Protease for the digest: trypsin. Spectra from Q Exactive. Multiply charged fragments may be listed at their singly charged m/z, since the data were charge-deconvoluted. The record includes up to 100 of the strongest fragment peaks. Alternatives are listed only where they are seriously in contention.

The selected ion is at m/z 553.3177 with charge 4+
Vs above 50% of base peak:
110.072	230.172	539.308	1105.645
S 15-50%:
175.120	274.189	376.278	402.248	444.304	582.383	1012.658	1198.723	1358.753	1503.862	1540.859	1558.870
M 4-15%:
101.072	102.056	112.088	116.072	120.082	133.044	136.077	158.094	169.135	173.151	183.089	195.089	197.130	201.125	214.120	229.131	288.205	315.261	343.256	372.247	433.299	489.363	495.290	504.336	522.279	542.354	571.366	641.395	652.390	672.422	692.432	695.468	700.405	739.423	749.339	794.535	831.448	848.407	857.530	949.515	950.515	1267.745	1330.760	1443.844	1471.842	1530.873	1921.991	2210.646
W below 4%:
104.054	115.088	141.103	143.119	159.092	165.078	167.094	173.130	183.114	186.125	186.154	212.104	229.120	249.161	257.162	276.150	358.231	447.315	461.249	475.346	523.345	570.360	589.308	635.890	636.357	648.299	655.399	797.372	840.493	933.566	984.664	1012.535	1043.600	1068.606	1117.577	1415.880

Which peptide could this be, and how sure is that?
(tmt)-LTPNK(tmt)ADC(cam)LSIHGVAR (0.99)

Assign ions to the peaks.
110.072,Imm-H
112.088,Imm-R-NH3
133.044,Imm-C(cam)
158.094,y1-NH3
167.094,HG-CO internal
173.130,LS-CO internal
175.120,y1
183.114,LS-H2O internal
195.089,HG internal
201.125,LS internal
212.104,PN internal
229.131,y2-NH3
230.172,intact tag
315.261,a1
343.256,b1
402.248,y4
444.304,b2
522.279,y5-NH3
523.345,b3-H2O
539.308,y5
542.354,b6^2+
652.390,y6
655.399,b4
739.423,y7
984.664,a5
1012.535,y9
1012.658,b5
1198.723,b7
1330.760,a8
1358.753,b8
1443.844,a9
1471.842,b9
1530.873,a10
1540.859,b10-H2O
1558.870,b10

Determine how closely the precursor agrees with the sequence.
Theoretical m/z 553.3175; mass error +0.4 ppm.

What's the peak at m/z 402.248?
m/z 402.248 is identified as y4, representing the last 4 residues (GVAR), charge 1+.

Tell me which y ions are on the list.
y1, y4, y5, y6, y7 and y9.

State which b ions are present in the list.
b1, b2, b4, b5, b6, b7, b8, b9 and b10.